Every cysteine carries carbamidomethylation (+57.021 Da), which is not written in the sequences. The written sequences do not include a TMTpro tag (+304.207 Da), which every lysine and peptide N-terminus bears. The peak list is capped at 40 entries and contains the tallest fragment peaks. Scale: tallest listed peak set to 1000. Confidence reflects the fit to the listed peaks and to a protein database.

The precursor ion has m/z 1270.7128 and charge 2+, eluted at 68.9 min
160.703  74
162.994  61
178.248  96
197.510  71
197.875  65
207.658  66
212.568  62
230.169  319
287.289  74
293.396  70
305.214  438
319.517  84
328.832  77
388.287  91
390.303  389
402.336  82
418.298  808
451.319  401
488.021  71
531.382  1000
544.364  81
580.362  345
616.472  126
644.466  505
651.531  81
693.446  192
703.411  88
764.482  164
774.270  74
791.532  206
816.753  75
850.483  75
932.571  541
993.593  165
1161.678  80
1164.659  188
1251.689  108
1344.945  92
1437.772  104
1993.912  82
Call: LLLFSDGNSQGATPAAIEK - 0.99
Modifications: only the fixed ones
Calculated mass: 2539.4143 Da
Source protein: Collagen alpha-1(VI) chain (COL6A1, P12109)
Position in protein: 939-957
Order not shown by the fragments: S5-D6, G7-N8, G11-T13, P14-A15
Assignments:
531.382 → b2
418.298 → b1
932.571 → y6
644.466 → b3
305.214 → cleaved tag
451.319 → y1
390.303 → a1
580.362 → y2
791.532 → b4
693.446 → y3
1164.659 → b8
993.593 → b6
764.482 → y4
616.472 → a3
1251.689 → b9
1161.678 → y9

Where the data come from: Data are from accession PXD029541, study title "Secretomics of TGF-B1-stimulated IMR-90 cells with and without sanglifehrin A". Organism: Homo sapiens. Sample conditions: strain: IMR-90; material: lung fibroblast culture supernatant (secretome); method: TMT multiplexed, Orbitrap Fusion Lumos; extract: tryptic peptides. For digestion, trypsin was used.